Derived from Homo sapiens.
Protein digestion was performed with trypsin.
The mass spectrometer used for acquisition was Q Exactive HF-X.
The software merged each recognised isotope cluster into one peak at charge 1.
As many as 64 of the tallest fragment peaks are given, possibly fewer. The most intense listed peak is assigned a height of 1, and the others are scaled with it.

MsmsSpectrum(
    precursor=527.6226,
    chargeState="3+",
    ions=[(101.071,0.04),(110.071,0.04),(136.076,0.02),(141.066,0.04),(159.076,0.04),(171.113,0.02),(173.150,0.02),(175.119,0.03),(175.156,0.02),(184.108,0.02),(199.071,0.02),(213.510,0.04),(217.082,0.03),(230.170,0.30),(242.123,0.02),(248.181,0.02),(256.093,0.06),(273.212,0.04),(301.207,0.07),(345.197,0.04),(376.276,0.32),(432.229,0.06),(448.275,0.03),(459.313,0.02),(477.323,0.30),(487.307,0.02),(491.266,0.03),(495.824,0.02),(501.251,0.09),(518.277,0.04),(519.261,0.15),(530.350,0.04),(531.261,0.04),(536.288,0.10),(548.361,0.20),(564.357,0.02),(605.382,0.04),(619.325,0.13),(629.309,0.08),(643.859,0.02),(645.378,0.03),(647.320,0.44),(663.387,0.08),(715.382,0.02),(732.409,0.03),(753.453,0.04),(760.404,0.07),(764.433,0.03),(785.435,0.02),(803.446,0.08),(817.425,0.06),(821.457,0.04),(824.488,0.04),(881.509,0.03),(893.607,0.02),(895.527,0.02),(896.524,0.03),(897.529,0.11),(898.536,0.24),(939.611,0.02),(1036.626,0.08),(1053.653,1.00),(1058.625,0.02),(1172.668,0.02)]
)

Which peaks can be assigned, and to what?
ion	m/z
y1	376.276
y2	477.323
y3	548.361
y4	663.387
y5	764.433
y6	821.457
b1	345.197
b2	432.229
b3	519.261
b4	647.320
b5	760.404
b6	817.425
y2-H2O	459.313
y3-H2O	530.350
y4-H2O	645.378
y6-H2O	803.446
b3-H2O	501.251
b4-H2O	629.309
a3	491.266
a4	619.325
a5	732.409
GT-H2O internal	141.066
GT internal	159.076
LG internal	171.113
TD-H2O internal	199.071
TD internal	217.082
imm Q	101.071
cleaved tag	230.170

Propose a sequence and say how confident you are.
1) [TMT6plex]-DSSQLGTDATK[TMT6plex] - almost certain, 99%

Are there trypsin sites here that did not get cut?
The peptide contains none.

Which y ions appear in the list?
y1, y2, y3, y4, y5 and y6.